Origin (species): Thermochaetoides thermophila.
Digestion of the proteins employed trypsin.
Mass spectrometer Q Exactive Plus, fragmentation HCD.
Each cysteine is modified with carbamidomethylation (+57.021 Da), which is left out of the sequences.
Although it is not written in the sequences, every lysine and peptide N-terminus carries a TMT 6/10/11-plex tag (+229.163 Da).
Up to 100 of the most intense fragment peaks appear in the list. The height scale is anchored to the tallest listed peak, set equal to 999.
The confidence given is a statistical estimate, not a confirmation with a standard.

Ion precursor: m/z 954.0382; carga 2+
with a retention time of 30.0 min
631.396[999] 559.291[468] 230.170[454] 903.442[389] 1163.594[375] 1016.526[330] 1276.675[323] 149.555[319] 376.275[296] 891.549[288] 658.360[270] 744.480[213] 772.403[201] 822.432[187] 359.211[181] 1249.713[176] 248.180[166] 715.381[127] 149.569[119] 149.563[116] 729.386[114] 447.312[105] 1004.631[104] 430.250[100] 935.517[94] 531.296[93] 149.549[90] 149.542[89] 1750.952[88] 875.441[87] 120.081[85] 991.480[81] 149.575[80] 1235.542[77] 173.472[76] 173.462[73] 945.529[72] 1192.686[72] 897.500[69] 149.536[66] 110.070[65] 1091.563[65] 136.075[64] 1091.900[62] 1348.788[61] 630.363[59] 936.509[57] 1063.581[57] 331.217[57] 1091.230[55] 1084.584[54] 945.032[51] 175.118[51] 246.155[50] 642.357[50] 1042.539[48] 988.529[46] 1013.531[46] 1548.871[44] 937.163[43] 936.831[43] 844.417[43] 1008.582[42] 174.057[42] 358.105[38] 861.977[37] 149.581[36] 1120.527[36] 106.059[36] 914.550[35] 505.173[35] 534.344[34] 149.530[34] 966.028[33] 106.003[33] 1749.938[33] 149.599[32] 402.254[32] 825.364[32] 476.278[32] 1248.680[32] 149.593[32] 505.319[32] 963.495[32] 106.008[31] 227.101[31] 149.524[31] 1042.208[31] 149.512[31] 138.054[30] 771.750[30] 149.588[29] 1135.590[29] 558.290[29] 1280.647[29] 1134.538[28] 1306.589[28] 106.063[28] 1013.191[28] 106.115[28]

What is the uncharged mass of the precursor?
1906.062 Da, the result of (m/z minus 1.00728) times 2.

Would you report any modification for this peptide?
Negative.

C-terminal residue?
That is lysine (K).

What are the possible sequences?
EAEVGGMIFLPSAK (0.99)

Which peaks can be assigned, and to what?
y1 = 376.275 | y2 = 447.312 | y3 = 534.344 | y4 = 631.396 | y5 = 744.480 | y6 = 891.549 | y7 = 1004.631 | y9 = 1192.686 | y10 = 1249.713 | y11 = 1348.788 | y13 = 1548.871 | b1 = 359.211 | b2 = 430.250 | b3 = 559.291 | b4 = 658.360 | b5 = 715.381 | b6 = 772.403 | b7 = 903.442 | b8 = 1016.526 | b9 = 1163.594 | b10 = 1276.675 | a1 = 331.217 | a2 = 402.254 | a3 = 531.296 | a4 = 630.363 | a7 = 875.441 | a8 = 988.529 | a10 = 1248.680 | p-H2O^2 = 945.032 | p-NH3^2 = 945.529 | immonium F = 120.081 | tag ion = 230.170

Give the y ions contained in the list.
y1, y2, y3, y4, y5, y6, y7, y9, y10, y11 and y13.

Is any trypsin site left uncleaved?
None.

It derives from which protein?
Glycerol-3-phosphate O-acyltransferase-like protein (CTHT_0041240, G0SA73, Chaetomium thermophilum), residues 127 to 140.